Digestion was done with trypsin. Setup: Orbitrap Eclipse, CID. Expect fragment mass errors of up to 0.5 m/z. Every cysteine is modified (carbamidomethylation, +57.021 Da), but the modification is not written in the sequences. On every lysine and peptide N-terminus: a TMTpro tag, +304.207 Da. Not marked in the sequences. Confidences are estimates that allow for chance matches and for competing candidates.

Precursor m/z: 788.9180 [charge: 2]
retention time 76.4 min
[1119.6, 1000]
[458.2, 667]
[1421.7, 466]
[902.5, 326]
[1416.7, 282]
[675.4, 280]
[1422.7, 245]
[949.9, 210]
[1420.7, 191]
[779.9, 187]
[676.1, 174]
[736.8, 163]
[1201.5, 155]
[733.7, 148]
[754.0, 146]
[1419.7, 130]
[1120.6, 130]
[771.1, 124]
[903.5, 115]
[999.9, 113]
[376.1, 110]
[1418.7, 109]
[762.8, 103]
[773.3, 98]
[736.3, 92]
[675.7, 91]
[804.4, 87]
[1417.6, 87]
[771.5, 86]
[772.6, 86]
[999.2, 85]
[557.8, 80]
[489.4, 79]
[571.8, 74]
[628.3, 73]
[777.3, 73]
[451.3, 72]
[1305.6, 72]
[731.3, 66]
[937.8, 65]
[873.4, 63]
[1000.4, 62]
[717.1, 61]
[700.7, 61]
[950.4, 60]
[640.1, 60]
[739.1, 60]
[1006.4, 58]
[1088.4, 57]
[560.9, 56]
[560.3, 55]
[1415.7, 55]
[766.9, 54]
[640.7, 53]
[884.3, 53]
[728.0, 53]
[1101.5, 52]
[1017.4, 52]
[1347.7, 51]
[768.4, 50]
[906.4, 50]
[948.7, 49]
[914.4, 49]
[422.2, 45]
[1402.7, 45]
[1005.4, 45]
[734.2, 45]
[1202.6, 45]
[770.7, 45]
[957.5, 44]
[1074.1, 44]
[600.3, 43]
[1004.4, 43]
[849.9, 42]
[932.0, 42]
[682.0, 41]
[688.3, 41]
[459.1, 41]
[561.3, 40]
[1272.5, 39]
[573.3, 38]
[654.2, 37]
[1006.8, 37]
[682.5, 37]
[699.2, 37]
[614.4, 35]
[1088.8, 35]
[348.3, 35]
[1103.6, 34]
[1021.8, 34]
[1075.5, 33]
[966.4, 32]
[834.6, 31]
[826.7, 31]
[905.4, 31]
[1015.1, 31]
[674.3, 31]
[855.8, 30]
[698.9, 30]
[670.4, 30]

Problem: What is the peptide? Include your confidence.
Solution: ALADEVTDWPR 99%

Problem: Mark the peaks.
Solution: 1119.6 is b8 | 458.2 is y3 | 902.5 is y7 | 675.4 is b4 | 779.9 is precursor-H2O 2+ | 1201.5 is y10 | 1120.6 is b8 isotope | 903.5 is b6 | 376.1 is b1 | 773.3 is y6 | 804.4 is b5 | 489.4 is b2 | 1305.6 is b9 | 1088.4 is y9 | 560.3 is b3 | 1101.5 is b8-H2O | 1017.4 is y8 | 1402.7 is b10 | 1202.6 is y10 isotope | 459.1 is y3 isotope | 573.3 is y4 | 348.3 is a1 | 674.3 is y5

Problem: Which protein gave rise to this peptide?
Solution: Polyketide cyclase/dehydrase (KY5_0844, A0A291Q2N0), residues 36 to 46.

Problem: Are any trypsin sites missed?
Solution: Missed sites: 0.

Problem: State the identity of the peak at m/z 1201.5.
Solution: Peak at m/z 1201.5, assigned y10: the last 10 residues (LADEVTDWPR), charge 1+.